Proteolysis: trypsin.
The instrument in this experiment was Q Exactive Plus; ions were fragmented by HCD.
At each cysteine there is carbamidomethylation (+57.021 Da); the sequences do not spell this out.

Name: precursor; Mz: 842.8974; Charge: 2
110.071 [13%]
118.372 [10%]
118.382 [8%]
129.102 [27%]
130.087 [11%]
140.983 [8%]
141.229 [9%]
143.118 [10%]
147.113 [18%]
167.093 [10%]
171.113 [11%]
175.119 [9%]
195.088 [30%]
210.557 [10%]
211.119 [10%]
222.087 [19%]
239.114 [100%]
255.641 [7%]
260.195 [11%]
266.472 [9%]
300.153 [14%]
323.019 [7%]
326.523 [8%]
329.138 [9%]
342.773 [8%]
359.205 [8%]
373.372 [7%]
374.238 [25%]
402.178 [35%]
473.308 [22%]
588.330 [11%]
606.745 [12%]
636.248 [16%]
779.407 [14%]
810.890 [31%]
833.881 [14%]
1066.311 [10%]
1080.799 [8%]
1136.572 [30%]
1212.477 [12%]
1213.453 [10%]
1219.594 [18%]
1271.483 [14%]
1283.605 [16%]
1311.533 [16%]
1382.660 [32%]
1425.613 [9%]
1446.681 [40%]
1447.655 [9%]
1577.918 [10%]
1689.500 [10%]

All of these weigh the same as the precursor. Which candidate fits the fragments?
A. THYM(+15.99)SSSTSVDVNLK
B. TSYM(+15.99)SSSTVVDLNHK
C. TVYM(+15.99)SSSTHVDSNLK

Answer: A (THYM(+15.99)SSSTSVDVNLK).

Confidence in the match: confident, 99%
Annotation: 110.07 Imm-H, 129.10 y1-H2O, 130.09 y1-NH3, 147.11 y1, 211.12 a2, 239.11 b2, 260.20 y2, 374.24 y3, 402.18 b3, 473.31 y4, 588.33 y5, 606.75 b11(2+), 636.25 b5, 810.89 parent-CH4SO(2+), 833.88 parent-H2O(2+), 1136.57 y11, 1212.48 b11, 1283.61 y12, 1311.53 b12, 1425.61 b13, 1446.68 y13